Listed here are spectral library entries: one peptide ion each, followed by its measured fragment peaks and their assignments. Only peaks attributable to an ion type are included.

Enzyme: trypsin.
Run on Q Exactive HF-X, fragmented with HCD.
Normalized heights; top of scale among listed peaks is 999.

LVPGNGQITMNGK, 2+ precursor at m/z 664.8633
101.07 13 immonium Q
127.09 18 internal PG-CO
129.10 87 y1-H2O+
130.09 42 y1-NH3+
147.11 93 y1+
155.08 80 internal PG
185.17 235 a2+
204.14 61 y2+
213.16 77 b2+
269.13 58 internal PGN
301.16 30 y3-NH3+
318.18 60 y3+
326.15 22 internal PGNG
449.22 48 y4+
454.21 53 internal PGNGQ
533.24 33 y5-NH3+
549.78 72 y11-H2O++
550.27 335 y5+
558.78 999 y11++
567.30 47 internal PGNGQI
791.42 18 y7+
848.44 55 y8+
962.48 56 y9+
1002.48 18 y10-NH3+
1019.51 95 y10+
1099.54 23 y11-NH3+
1116.56 185 y11+
Confidence: firm

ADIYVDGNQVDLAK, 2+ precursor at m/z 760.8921
129.10 96 y1-H2O+
130.09 52 y1-NH3+
136.08 407 immonium Y
147.11 160 y1+
187.07 124 b2+
201.13 52 y2-NH3+
218.15 144 y2+
272.16 104 a3+
300.16 774 b3+
331.24 109 y3+
378.17 54 internal YVD
435.23 201 a4+
446.27 207 y4+
463.22 251 b4+
534.30 68 a5+
545.34 80 y5+
562.29 53 b5+
673.39 50 y6+
787.45 63 y7+
844.46 353 y8+
942.47 51 y9-NH3+
959.49 999 y9+
1058.56 633 y10+
1221.63 318 y11+
Confidence: firm